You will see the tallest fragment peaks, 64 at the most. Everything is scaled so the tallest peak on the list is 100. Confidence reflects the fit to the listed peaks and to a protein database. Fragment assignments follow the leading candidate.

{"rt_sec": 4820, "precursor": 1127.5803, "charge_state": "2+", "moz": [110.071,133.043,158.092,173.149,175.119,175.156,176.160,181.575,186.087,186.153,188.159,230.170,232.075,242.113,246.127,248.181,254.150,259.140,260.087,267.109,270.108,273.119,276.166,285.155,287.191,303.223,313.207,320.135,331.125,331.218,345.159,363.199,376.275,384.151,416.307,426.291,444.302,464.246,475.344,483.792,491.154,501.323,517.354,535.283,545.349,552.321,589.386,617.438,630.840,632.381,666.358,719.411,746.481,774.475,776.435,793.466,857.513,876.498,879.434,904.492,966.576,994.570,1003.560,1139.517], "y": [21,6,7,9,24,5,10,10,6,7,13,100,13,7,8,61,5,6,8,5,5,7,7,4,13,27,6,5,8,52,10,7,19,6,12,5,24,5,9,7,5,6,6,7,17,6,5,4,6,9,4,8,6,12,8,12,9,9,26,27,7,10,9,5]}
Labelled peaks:
  230.170 whole tag
  331.218 b(1)
  303.223 a(1)
  904.492 b(7)
  879.434 y(8)
  444.302 b(2)
  175.119 y(1)
  545.349 b(3)
  416.307 a(2)
  345.159 internal-AC(cam)I
  1003.560 b(8)
  632.381 b(4)
  876.498 a(7)
  719.411 b(5)
  260.087 internal-SGD
  776.435 b(6)
  331.125 internal-SGDA
  158.092 y(1)-17
  276.166 y(2)
  363.199 y(3)
  535.283 y(5)
  273.119 internal-SGQ
  133.043 immonium C(cam)
  517.354 a(3)
  259.140 y(2)-17
  464.246 y(4)
  426.291 b(2)-18
  285.155 internal-GQV
Matches:
1) (tmt)-TLTSSGQVISGDAC(cam)IATSTR (prob. 99%)
Mods: a TMT 6/10/11-plex tag on the N-terminus and carbamidomethylation on C14
Calculated monoisotopic mass: 2253.1474 Da
Intensity explained: 56%
Bonds covered: 14 of 19
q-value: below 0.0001
From protein: Kinesin-like protein KIF21B (Kif21b, Q9QXL1)
Position in protein: 1387-1406
Stretches of unproven order: I9-D12, A13-I15

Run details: Species sampled: Mus musculus. Experimental condition: strain: C57BL/6J background; material: hippocampus; time: postnatal day 20; extract: total proteome (phospho-enrichment flow-through), high-pH reversed-phase fraction; tmt mix: 5 control and 5 Ndr1/2 double knockout hippocampi; fraction: high-pH fraction 4. Enzyme: trypsin. Setup: Orbitrap Eclipse, HCD.